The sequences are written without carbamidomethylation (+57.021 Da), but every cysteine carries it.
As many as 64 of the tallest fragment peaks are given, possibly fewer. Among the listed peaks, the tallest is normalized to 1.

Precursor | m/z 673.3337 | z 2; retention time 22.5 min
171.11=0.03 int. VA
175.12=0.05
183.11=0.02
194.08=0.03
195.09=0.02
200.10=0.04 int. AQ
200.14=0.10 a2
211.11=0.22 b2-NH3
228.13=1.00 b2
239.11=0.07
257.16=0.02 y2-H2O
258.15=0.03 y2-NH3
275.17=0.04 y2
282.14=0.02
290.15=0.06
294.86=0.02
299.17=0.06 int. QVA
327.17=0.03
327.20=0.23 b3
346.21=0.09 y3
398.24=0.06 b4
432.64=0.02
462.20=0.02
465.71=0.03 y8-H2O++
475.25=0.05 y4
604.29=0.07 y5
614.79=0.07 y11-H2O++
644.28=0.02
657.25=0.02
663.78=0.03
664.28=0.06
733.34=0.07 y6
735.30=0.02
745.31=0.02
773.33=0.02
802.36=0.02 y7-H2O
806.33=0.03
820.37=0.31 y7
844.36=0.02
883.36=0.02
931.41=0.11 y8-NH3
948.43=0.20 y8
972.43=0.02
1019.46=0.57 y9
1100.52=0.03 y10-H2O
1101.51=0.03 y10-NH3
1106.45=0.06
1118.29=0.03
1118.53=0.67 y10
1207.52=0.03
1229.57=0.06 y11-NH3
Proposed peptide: VQVAQSEEEAQK (confidence 99%)
Calculated monoisotopic mass: 1344.6521 Da; Precursor mass error: +0.5 ppm; Intensity explained: 85%; Cleavages seen: 9 of 11; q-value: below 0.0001; Protein: D-lactate dehydrogenase (dld1, O67645); Taxon: Aquifex aeolicus; Neutral mass: 1344.653 Da

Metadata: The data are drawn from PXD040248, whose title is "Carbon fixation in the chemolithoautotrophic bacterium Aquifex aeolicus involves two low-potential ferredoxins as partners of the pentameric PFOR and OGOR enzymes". Species: Aquifex aeolicus. Shotgun proteomic profiling of the chemolithoautotrophic hyperthermophile Aquifex aeolicus grown on hydrogen, thiosulfate and CO2, to check which carbon fixation enzymes (reverse TCA cycle, putative Wood-Ljungdahl-like pathway) are produced. These two runs are duplicate total-protein extracts prepared with the S-Trap method; there is no experimental contrast. Sample conditions: strain: VF5; material: cells; medium: SME mineral medium with thiosulfate under H2/CO2; time: late exponential phase; extract: total protein extract (5% SDS), S-Trap digestion. Proteolysis: trypsin. Fragmentation by HCD; spectra measured on Q Exactive.